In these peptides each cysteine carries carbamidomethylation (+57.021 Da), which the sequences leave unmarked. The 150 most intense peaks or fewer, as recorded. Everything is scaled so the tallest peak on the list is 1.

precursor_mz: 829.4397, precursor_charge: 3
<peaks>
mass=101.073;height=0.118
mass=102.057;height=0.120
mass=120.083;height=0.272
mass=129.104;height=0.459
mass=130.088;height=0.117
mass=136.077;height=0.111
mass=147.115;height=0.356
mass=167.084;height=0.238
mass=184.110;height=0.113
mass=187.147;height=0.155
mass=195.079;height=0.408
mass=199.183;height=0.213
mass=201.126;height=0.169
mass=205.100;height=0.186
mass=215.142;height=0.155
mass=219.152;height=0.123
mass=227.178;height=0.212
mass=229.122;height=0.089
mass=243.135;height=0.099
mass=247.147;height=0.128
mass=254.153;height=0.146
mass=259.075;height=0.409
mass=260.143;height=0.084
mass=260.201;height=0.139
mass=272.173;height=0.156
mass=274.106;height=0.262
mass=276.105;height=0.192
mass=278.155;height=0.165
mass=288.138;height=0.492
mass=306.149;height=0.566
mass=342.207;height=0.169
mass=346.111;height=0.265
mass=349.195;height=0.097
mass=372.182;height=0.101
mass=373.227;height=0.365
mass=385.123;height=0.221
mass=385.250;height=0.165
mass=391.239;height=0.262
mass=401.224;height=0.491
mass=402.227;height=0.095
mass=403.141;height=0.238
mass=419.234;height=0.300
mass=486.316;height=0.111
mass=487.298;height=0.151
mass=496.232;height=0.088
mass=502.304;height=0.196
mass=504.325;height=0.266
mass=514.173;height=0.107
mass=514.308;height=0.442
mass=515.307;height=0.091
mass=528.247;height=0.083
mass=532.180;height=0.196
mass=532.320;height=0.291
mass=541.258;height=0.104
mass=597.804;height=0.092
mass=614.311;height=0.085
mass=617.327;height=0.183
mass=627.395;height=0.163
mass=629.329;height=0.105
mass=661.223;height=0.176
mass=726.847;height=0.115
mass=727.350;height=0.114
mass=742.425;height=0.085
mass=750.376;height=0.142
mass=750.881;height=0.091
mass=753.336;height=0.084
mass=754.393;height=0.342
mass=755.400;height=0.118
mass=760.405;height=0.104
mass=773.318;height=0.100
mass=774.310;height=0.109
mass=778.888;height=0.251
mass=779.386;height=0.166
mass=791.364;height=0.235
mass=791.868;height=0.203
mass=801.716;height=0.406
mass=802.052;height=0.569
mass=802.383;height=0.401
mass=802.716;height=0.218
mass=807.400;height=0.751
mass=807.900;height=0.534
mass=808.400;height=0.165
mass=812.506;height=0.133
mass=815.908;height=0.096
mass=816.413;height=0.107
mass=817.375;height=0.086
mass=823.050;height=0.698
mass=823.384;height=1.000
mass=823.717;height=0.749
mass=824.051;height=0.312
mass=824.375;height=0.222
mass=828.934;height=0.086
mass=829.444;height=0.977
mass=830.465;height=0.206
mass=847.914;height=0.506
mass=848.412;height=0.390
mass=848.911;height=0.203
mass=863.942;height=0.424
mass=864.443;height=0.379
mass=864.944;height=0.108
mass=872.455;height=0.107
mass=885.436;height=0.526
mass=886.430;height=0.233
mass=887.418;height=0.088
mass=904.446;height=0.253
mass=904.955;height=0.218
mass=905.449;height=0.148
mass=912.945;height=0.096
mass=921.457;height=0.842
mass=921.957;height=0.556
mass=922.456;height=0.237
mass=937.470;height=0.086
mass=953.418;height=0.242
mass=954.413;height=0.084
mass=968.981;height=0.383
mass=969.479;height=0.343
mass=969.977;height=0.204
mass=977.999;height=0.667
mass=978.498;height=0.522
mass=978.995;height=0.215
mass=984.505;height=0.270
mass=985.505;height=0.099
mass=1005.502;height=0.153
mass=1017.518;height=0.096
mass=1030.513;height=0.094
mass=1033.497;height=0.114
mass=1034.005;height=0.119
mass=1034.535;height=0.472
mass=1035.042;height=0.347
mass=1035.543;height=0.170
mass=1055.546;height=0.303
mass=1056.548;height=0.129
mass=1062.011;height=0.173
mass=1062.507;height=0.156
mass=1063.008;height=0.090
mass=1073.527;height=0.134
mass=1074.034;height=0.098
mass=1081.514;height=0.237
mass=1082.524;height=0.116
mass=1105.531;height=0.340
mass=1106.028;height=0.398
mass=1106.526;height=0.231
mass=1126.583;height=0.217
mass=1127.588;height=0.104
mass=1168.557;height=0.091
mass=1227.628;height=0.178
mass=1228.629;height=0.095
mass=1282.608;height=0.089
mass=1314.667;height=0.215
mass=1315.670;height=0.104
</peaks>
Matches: {"FGTILIDLGGGQSTAAVMHDNQLK": "firm, 99%"}
Chemical formula: C108H176N30O35S; Monoisotopic mass: 2485.2635 Da; Precursor mass error: +13.6 ppm; Explained intensity: 50%; Source protein: Cell division protein FtsA (ftsA, A0AAW9K7F0); Neutral mass: 2485.297 Da
Peak assignments:
101.073 immonium Q
120.083 immonium F
129.104 y1-H2O
130.088 y1-NH3
147.115 y1
187.147 internal TI-CO
199.183 internal IL-CO
201.126 internal ID-CO
205.100 b2
215.142 internal TI
227.178 internal IL
229.122 internal ID
260.201 y2
278.155 a3
288.138 b3-H2O
306.149 b3
342.207 internal LID
385.250 internal GTIL
391.239 a4
401.224 b4-H2O
402.227 b4-H2O+i
419.234 b4
502.304 y4
504.325 a5
514.308 b5-H2O
515.307 b5-H2O+i
532.320 b5
627.395 b6-H2O
742.425 b7-H2O
750.376 y14^2
750.881 y14^2+i
754.393 y6
755.400 y6+i
778.888 y15^2
779.386 y15^2+i
807.400 y16^2
807.900 y16^2+i
808.400 y16^2+2i
829.444 precursor^3
863.942 y17^2
864.443 y17^2+i
864.944 y17^2+2i
885.436 y7
912.945 y18-NH3^2
921.457 y18^2
921.957 y18^2+i
922.456 y18^2+2i
977.999 y19^2
978.498 y19^2+i
978.995 y19^2+2i
984.505 y8
985.505 y8+i
1034.535 y20^2
1035.042 y20^2+i
1035.543 y20^2+2i
1055.546 y9
1056.548 y9+i
1126.583 y10
1127.588 y10+i
1227.628 y11
1228.629 y11+i
1314.667 y12
1315.670 y12+i

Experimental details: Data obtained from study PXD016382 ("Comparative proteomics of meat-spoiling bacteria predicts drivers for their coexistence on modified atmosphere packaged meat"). Sample details: material: bacterial cells; medium: meat simulation medium; time: exponential growth phase. The enzyme used for digestion was trypsin. Acquired on Q Exactive HF-X with HCD.